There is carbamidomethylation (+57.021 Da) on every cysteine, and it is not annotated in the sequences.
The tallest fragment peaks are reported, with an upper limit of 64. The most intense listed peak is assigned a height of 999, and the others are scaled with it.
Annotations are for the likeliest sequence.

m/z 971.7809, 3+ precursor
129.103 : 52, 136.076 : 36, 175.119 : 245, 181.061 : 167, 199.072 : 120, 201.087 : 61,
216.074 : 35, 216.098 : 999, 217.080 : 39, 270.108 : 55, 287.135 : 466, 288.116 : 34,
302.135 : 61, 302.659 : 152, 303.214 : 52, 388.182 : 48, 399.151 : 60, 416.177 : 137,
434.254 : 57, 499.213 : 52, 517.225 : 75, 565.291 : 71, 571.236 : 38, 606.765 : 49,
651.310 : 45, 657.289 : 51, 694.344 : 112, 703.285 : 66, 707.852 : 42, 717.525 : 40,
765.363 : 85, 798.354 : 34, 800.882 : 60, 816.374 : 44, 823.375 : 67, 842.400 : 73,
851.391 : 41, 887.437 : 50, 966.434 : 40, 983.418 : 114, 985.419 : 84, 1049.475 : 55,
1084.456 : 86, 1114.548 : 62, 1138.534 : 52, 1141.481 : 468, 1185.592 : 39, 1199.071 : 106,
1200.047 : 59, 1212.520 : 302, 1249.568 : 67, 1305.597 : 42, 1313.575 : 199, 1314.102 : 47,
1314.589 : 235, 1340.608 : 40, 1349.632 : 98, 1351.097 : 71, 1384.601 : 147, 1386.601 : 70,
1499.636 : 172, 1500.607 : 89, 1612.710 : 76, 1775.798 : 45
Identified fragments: y1 at 175.119, y2 at 303.214, y3 at 434.254, y4 at 565.291, y5 at 694.344, y6 at 823.375, y7 at 983.418, y8 at 1084.456, y9 at 1141.481, y9++ at 571.236, y10 at 1212.520, y10++ at 606.765, y11 at 1313.575, y11++ at 657.289, y12 at 1384.601, y13 at 1499.636, y14 at 1612.710, y15 at 1775.798, y17++ at 985.419, y18++ at 1049.475, y21++ at 1199.071, y22++ at 1249.568, y23++ at 1314.102, y24++ at 1349.632, b2 at 216.098, b3 at 287.135, b4 at 416.177, b5 at 517.225, b7 at 703.285, b8 at 816.374, b11 at 1138.534, b12++ at 651.310, b13++ at 707.852, b14++ at 765.363, b15++ at 800.882, b16++ at 851.391, y23-NH3++ at 1305.597, y24-H2O++ at 1340.608, b2-NH3 at 199.072, b3-NH3 at 270.108, b4-NH3 at 399.151, b5-H2O at 499.213, b8-H2O at 798.354, b16-H2O++ at 842.400, a4 at 388.182, internal-AE at 201.087, internal-ETG at 288.116, internal-AET at 302.135, Imm-Y at 136.076, y11 isotope at 1314.589
Top candidate: SQAETGEIKGHYLN(deam)ATAGTCEEMMKR 0.99
Formula: C119H193N35O44S3
Theoretical neutral mass: 2912.3103 Da
Mass error: +3.6 ppm
Matched intensity: 86%
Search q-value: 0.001
Neutral mass: 2912.321 Da
Order not fixed by the main ion series: S1-Q2, G6-E7, G10-H11

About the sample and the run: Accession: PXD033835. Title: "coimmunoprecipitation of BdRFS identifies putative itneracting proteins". Sample organism: Brachypodium distachyon. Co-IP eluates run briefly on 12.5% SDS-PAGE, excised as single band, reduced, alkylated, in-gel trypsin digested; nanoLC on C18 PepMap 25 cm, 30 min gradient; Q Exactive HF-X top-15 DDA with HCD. The sample: material: leaf; health: healthy; extract: co-immunoprecipitation eluate, in-gel trypsin digest. The enzyme used for digestion was trypsin. The fragmentation method was HCD.